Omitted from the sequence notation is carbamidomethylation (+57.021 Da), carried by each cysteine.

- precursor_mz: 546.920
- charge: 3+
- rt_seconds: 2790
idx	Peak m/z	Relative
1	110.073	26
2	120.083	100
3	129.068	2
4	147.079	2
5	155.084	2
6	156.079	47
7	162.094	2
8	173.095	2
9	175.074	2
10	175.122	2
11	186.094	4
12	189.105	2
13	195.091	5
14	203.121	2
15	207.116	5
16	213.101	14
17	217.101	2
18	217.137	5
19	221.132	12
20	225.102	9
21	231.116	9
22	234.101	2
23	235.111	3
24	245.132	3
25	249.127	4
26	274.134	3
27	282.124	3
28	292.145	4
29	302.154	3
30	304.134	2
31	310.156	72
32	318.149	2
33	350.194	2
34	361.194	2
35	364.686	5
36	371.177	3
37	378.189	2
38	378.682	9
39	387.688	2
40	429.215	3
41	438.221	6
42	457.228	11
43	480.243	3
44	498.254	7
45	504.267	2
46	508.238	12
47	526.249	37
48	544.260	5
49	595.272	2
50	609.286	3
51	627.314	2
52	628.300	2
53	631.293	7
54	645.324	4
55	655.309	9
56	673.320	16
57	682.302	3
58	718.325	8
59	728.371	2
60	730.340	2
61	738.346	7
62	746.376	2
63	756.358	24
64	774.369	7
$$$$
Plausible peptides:
1. HSGPFFTFSSSFPGH | confident
Monoisotopic mass: 1637.7263 Da
Share of listed intensity explained: 87%
Bond coverage: 12 of 14
Protein match: DnaJ homolog subfamily B member 2 (DNAJB2, P25686)
Protein positions: 133-147
Taxon: Homo sapiens
Observed mass: 1637.738 Da
Order taken from the database: H1-S2, P4-F5
Assignments:
y1 +H: 156.079
y2 +G: 213.101
y3 +P: 310.156
y4 +F: 457.228
y5 +S: 544.260
y6 +S: 631.293
y7 +S: 718.325
b2 +HS: 225.102
b3 +G: 282.124
b5 +PF: 526.249
b6 +F: 673.320
b7 +T: 774.369
b7++: 387.688
y2-H2O: 195.091
y3-H2O: 292.145
b5-H2O: 508.238
b6-H2O: 655.309
b7-H2O: 756.358
b7-H2O++: 378.682
a5: 498.254
a6: 645.324
a7: 746.376
SS-CO internal: 147.079
GP internal: 155.084
SS internal: 175.074
FS-CO internal: 207.116
FS-H2O internal: 217.101
PF-CO internal: 217.137
FT-CO internal: 221.132
FT-H2O internal: 231.116
FS internal: 235.111
PF internal: 245.132
FT internal: 249.127
GPF internal: 302.154
H immonium: 110.073
F immonium: 120.083

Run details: The sample comes from Homo sapiens. Ion dissociation was performed by HCD.